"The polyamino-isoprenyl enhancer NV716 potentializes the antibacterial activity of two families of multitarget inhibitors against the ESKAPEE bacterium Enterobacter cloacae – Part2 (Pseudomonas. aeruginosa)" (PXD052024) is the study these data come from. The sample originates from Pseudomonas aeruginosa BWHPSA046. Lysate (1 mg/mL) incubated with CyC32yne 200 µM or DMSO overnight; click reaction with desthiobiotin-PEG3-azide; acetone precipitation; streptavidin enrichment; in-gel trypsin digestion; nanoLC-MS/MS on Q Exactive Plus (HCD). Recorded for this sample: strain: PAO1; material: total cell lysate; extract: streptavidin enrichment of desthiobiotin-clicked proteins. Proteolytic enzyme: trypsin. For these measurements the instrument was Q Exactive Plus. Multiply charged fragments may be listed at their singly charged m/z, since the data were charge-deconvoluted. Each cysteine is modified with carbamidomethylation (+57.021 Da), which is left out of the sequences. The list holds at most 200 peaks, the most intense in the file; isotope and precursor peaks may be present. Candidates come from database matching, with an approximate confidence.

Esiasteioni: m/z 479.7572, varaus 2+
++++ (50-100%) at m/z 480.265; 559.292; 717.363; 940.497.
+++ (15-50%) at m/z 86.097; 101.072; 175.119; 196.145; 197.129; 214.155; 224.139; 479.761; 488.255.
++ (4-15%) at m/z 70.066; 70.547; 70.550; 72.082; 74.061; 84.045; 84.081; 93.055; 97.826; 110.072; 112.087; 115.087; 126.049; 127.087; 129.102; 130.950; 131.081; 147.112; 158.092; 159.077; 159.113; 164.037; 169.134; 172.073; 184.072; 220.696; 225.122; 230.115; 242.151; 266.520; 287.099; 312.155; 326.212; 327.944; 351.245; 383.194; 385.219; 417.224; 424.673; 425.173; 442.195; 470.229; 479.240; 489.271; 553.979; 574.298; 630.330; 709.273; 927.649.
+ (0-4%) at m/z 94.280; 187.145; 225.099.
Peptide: QLSAAANQR, probability 99%
PTMs: none; Molecular formula: C38H67N15O14; Theoretical neutral mass: 957.4992 Da; Error: +0.7 ppm; Intensity explained: 43%; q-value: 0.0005; Observed mass: 957.500 Da; Residues whose order the peaks leave open: Q1-L2, N7-Q8
Matched peaks: 84.045: imm Q-NH3 | 86.097: imm L/I | 101.072: a1+ | 112.087: imm R-NH3 | 131.081: internal SA-CO | 158.092: y1-NH3+ | 159.077: internal SA | 175.119: y1+ | 214.155: a2+ | 224.139: b2-H2O+ | 225.122: b2-NH3+ | 230.115: internal SAA | 242.151: b2+ | 312.155: b3-NH3+ | 383.194: b4-NH3+ | 417.224: y3+ | 488.255: y4+ | 559.292: y5+ | 630.330: y6+ | 717.363: y7+